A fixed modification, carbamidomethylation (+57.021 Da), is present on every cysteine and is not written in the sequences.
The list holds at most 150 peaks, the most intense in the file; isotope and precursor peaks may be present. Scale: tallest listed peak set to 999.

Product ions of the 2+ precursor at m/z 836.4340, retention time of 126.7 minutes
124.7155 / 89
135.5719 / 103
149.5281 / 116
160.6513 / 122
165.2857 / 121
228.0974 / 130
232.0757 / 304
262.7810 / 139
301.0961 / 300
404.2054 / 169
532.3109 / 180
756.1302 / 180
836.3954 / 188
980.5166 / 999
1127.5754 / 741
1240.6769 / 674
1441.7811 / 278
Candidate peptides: {"ACSILFPLIYSEMK": "90%"}
Precursor error: +7.3 ppm
Intensity explained: 62%
Bonds covered: 4 of 13
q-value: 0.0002
Taxon: Mus musculus
Observed mass: 1670.853 Da
Order not fixed by the main ion series: A1-C2, S3-I4, P7-K14
Ion assignments:
  980.5166 y8
  1127.5754 y9
  1240.6769 y10
  232.0757 b2
  301.0961 b3-H2O

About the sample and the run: The origin of the sample is Mus musculus. Sample details: strain: RENCA; tumor type: renal cancer; extract: membrane-enriched fraction. Protease for the digest: trypsin. Tandem mass spectra were obtained on Q Exactive by means of HCD fragmentation.